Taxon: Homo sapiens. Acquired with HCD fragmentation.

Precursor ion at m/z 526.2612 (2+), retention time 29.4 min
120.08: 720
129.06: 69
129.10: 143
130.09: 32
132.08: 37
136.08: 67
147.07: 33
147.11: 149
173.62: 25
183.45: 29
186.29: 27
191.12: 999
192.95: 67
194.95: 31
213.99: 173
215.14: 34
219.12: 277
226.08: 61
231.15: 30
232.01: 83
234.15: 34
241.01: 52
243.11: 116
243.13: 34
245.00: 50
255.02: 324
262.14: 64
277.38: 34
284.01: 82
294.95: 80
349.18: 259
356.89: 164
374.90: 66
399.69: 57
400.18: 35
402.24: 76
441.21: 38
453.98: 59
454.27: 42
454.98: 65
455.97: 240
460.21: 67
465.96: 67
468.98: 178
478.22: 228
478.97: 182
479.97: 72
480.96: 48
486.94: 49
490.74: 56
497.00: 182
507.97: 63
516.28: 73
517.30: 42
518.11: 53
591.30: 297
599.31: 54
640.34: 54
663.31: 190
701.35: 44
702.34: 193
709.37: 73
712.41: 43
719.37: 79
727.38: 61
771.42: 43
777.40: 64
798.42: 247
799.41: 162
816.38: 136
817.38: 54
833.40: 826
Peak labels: 147.11 [y1], 262.14 [y2], 349.18 [y3], 478.22 [y4], 591.30 [y5], 719.37 [y6], 833.40 [y7], 490.74 [y8^2], 219.12 [b2], 129.10 [y1-18], 130.09 [y1-17], 460.21 [y4-18], 701.35 [y6-18], 702.34 [y6-17], 816.38 [y7-17], 191.12 [a2], 243.11 [int. NQ], 120.08 [imm(F)]
Ranking:
  AFNQLESDK: 99%
Formula: C45H70N12O17
Calculated monoisotopic mass: 1050.4982 Da
Explained intensity: 52%
Bond coverage: 8 of 8
Taxon: Homo sapiens
Observed mass: 1050.508 Da
Residues the ladder does not order: none